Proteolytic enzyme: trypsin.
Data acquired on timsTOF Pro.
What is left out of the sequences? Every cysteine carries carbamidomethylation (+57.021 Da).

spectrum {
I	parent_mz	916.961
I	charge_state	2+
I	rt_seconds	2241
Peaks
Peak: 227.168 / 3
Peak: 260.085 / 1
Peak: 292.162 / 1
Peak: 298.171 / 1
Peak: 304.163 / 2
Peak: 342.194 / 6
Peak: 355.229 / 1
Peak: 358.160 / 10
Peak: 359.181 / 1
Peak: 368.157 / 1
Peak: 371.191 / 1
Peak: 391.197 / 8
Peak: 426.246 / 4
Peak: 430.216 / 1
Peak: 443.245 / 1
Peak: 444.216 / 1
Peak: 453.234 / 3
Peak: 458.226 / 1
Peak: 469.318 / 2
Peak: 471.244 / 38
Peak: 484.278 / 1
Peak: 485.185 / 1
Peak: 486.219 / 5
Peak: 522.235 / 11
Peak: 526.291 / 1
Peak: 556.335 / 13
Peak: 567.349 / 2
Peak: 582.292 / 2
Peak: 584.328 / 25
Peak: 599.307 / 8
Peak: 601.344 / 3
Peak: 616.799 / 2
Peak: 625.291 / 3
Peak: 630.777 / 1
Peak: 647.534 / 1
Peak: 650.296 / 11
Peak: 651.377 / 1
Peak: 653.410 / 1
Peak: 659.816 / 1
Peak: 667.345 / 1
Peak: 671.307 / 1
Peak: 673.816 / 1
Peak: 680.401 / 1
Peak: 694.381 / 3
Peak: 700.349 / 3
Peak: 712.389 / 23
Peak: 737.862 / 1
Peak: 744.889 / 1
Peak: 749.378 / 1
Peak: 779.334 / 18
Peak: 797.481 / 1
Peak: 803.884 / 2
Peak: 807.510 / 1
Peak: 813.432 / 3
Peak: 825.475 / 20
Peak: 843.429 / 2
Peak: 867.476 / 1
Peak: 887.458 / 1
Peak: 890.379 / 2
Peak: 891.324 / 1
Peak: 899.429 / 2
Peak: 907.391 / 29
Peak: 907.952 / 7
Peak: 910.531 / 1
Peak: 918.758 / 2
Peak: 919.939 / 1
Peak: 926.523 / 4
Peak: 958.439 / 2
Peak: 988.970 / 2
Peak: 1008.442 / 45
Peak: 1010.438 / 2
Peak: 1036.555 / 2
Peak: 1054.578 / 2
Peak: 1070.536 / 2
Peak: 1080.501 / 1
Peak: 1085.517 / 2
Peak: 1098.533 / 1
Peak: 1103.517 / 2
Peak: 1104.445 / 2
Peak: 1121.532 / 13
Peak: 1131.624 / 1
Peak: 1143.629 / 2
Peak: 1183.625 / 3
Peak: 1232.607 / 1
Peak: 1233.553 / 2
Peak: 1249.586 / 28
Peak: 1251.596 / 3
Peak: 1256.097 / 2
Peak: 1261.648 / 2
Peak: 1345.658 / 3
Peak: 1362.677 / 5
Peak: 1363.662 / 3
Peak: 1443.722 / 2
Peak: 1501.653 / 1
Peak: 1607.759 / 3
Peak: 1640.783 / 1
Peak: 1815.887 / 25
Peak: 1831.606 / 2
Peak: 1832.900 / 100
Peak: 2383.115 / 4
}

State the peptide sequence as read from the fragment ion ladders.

For the precursor at m/z 916.961 in charge state 2+, the neutral mass is 1831.907 Da.

The y ions, taken from the C-terminus, build up from water plus a proton (19.018):
y2 304.163: +285.145 = a gap that fits E + R, or V + W (order open)
y3 391.197: +87.034 = S
y4 522.235: +131.038 = M
y5 650.296: +128.061 = Q
y6 779.334: +129.038 = E
y7 907.391: +128.057 = Q
y8 1008.442: +101.051 = T
y9 1121.532: +113.090 = L/I
y10 1249.586: +128.054 = Q
y11 1362.677: +113.091 = L/I
Intact peptide (MH+) less the final y ion: 470.24 = an unassigned stretch

b series, read from the N-terminus, beginning at a proton (1.007):
b ion 471.244: +470.237 = an unassigned stretch
b ion 584.328: +113.084 = L/I
b ion 712.389: +128.061 = Q
b ion 825.475: +113.086 = L/I
b ion 926.523: +101.048 = T
b ion 1054.578: +128.055 = Q
b ion 1183.625: +129.047 = E

Together the steps give [gap 470.237]LQLTQEQMS[gap 285.145], with each open stretch written as its mass. Leu and Ile weigh the same, so both are written L.

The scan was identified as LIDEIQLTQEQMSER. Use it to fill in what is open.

LIDE weighs 470.238, for the gap of 470.237.
ER weighs 285.144, for the gap of 285.145.
Calculated mass 1831.899 Da; observed 1831.907 Da.

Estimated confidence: 99%
Fragment ions: 304.163 (y2) | 358.160 (IDE internal) | 371.191 (EIQ internal) | 391.197 (y3) | 453.234 (b4-18) | 471.244 (b4) | 484.278 (EIQL internal) | 486.219 (DEIQ internal) | 522.235 (y4) | 556.335 (a5) | 584.328 (b5) | 625.291 (y10^2) | 650.296 (y5) | 694.381 (b6-18) | 712.389 (b6) | 779.334 (y6) | 797.481 (a7) | 803.884 (y13^2) | 825.475 (b7) | 890.379 (y7-17) | 907.391 (y7) | 907.952 (precursor-18^2) | 926.523 (b8) | 1008.442 (y8) | 1036.555 (b9-18) | 1054.578 (b9) | 1103.517 (y9-18) | 1121.532 (y9) | 1183.625 (b10) | 1249.586 (y10) | 1345.658 (y11-17) | 1362.677 (y11) | 1640.783 (b14-18) | 1832.900 (precursor)